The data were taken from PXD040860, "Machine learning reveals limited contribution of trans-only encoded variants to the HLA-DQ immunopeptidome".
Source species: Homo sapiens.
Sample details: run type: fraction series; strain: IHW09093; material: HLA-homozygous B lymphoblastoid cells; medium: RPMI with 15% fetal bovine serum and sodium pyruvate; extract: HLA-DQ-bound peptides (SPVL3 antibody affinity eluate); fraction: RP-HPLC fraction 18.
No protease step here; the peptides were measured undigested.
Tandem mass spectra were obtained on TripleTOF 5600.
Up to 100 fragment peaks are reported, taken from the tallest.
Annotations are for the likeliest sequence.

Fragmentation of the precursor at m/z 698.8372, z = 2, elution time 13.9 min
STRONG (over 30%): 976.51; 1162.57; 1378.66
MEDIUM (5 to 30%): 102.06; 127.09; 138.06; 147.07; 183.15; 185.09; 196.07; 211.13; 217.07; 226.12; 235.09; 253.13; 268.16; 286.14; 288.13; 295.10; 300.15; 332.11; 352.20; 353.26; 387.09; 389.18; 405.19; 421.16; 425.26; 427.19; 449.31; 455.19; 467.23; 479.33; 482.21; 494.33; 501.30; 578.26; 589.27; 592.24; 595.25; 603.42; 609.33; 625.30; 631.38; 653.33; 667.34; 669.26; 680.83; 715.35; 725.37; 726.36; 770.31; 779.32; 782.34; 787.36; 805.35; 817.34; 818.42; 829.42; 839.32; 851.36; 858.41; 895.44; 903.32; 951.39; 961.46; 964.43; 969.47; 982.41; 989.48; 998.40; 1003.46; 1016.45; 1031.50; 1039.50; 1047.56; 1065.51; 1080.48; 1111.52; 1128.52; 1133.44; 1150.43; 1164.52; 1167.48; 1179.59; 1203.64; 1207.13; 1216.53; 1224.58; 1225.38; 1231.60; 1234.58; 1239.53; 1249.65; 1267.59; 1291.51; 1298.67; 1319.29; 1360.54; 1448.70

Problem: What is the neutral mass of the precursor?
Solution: First m/z − 1.00728, then × 2: 1395.660 Da.

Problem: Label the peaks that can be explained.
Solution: 1162.57 b11, 976.51 b9, 625.30 b12^2+, 1047.56 b10, 1016.45 y9, 235.09 y2, 268.16 b3, 631.38 b6, 1111.52 y10-18, 998.40 y9-18, 352.20 internal-IHT, 1249.65 b12, 1231.60 b12-18, 332.11 y3-18, 903.32 y8, 494.33 b5, 467.23 internal-IHTD, 421.16 y4, 127.09 a2, 102.06 imm E, 1224.58 y11-18

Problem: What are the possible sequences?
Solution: GPIIIHTDEADSE
How sure: 0.99

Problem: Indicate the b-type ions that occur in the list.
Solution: b3, b5, b6, b9, b10, b11 and b12.

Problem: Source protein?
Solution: Lysophosphatidic acid phosphatase type 6 (ACP6, Q9NPH0), residues 187 to 199.

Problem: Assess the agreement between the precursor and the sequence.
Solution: Since the calculated m/z is 698.8332, the error works out to +5.8 ppm.